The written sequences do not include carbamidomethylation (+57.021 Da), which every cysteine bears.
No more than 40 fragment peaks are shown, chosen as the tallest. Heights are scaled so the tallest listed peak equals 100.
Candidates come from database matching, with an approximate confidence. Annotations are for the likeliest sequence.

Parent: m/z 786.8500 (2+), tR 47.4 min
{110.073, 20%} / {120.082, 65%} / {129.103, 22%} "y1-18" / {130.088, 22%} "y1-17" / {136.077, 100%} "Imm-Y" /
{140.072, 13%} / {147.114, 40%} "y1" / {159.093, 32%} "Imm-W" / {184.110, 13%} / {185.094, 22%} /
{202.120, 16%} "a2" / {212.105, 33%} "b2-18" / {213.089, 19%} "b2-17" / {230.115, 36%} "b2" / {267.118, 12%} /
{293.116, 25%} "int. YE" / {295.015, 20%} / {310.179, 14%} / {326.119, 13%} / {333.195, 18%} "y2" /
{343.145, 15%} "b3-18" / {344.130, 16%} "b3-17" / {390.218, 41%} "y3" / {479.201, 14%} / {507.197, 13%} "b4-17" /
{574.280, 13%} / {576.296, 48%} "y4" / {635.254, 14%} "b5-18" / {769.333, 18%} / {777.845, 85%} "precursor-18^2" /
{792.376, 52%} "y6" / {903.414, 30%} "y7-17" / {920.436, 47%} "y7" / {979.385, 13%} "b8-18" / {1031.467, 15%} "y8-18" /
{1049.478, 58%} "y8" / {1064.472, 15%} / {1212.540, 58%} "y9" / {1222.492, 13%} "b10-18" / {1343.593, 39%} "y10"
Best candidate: QTMYEQSEWGWK (prob. 99%)
Backbone bonds with an ion: 9 of 11 | Neutral mass: 1571.685 Da | Stretches of unproven order: Q1-T2, S7-E8

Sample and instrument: Species sampled: Homo sapiens. Fragment ions were generated by HCD.